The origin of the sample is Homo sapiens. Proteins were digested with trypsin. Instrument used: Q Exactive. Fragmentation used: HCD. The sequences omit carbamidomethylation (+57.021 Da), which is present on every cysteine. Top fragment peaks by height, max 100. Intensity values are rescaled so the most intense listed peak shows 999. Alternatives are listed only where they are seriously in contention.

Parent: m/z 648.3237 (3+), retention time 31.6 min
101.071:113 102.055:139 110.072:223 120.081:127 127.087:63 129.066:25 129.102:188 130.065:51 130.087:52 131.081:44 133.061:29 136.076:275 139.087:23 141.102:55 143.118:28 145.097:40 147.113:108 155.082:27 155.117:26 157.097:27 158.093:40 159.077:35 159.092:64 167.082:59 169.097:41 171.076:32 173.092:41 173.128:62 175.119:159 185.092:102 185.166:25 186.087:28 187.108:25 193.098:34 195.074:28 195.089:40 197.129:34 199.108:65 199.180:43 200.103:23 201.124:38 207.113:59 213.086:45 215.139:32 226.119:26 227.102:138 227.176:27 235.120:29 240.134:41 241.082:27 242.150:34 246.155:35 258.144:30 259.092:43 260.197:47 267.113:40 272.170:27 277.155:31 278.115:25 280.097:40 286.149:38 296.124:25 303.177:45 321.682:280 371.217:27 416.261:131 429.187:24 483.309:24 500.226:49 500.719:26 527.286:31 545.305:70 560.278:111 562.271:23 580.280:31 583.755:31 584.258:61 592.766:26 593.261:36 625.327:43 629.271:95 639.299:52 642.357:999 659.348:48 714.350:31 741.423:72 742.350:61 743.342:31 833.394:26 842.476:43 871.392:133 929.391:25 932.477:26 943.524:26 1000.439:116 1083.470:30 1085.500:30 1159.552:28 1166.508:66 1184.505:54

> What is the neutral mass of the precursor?
1941.949 Da, the result of (m/z minus 1.00728) times 3.

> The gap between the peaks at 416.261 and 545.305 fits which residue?
Delta = 129.044; match: glutamate (E) (residue mass 129.043).

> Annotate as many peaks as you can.
175.119 -> y1; 303.177 -> y2; 416.261 -> y3; 545.305 -> y4; 642.357 -> y5; 321.682 -> y5^2; 741.423 -> y6; 371.217 -> y6^2; 842.476 -> y7; 943.524 -> y8; 500.226 -> b4; 629.271 -> b5; 742.350 -> b6; 871.392 -> b7; 1000.439 -> b8; 500.719 -> b8^2; 158.093 -> y1-17; 286.149 -> y2-17; 625.327 -> y5-17; 1083.470 -> b9-18; 592.766 -> b10-18^2; 593.261 -> b10-17^2; 207.113 -> a2; 173.128 -> int(TV-28); 197.129 -> int(VP); 199.108 -> int(PE-28); 201.124 -> int(TV); 227.102 -> int(PE); 241.082 -> int(EE-18); 242.150 -> int(IQ); 259.092 -> int(EE); 429.187 -> int(YQH); 101.071 -> Imm-Q; 102.055 -> Imm-E; 110.072 -> Imm-H; 136.076 -> Imm-Y

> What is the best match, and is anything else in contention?
1. AYQHELEETTVPEIQR (0.99)

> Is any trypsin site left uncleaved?
No missed sites.